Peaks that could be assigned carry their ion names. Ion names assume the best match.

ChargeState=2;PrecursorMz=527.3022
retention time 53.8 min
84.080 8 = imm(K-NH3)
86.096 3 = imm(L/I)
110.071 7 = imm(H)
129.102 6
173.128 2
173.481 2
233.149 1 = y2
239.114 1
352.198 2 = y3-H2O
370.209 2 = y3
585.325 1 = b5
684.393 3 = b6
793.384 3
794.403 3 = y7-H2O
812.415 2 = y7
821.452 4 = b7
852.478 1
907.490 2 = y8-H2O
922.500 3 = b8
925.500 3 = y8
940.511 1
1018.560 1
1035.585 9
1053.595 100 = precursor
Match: KLEDVVHTL
Conf.: 95%
Alternatives: none in contention
Chemical formula: C47H80N12O15
Explained intensity: 85%
Bonds covered: 6 of 8
Protein: Protein Jumonji (JARID2, Q92833)
Residues: 959-967
Organism: Homo sapiens
Residues whose order the peaks leave open: E3-V5

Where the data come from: Sample organism: Homo sapiens. Conditions of this sample: run type: fraction series; strain: SK-N-MC expressing HLA-A*02:01; material: cells; health: Ewing sarcoma; treatment: untreated; extract: HLA class I peptides (bb7.2 immunoprecipitation); fraction: 10. Digestion enzyme: none used. Data acquired on Orbitrap Fusion.